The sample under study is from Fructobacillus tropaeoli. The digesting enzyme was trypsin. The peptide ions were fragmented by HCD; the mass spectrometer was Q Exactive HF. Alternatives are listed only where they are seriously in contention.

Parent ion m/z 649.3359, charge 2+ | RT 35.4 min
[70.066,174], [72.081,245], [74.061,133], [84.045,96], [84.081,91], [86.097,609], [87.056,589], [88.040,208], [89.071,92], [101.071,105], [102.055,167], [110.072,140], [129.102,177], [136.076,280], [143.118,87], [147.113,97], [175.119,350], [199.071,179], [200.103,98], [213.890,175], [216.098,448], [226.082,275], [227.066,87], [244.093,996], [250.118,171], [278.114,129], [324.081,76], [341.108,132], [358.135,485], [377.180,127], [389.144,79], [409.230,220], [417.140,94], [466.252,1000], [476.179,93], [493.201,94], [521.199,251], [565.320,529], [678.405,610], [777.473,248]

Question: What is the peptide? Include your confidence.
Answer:
- NENYVLVGPHR (confidence 99%)

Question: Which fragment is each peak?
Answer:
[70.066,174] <immonium P>, [72.081,245] <immonium V>, [74.061,133] <?>, [84.045,96] <immonium E-H2O>, [84.081,91] <?>, [86.097,609] <immonium L/I>, [87.056,589] <a1>, [88.040,208] <?>, [89.071,92] <?>, [101.071,105] <?>, [102.055,167] <immonium E>, [110.072,140] <immonium H>, [129.102,177] <?>, [136.076,280] <immonium Y>, [143.118,87] <?>, [147.113,97] <?>, [175.119,350] <y1>, [199.071,179] <?>, [200.103,98] <?>, [213.890,175] <?>, [216.098,448] <a2>, [226.082,275] <b2-H2O>, [227.066,87] <b2-NH3>, [244.093,996] <b2>, [250.118,171] <internal NY-CO>, [278.114,129] <internal NY>, [324.081,76] <?>, [341.108,132] <b3-NH3>, [358.135,485] <b3>, [377.180,127] <internal NYV>, [389.144,79] <?>, [409.230,220] <y3>, [417.140,94] <?>, [466.252,1000] <y4>, [476.179,93] <?>, [493.201,94] <a4>, [521.199,251] <b4>, [565.320,529] <y5>, [678.405,610] <y6>, [777.473,248] <y7>

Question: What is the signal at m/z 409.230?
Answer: At m/z 409.230: y3, corresponding to the last 3 residues (PHR), charge 1+.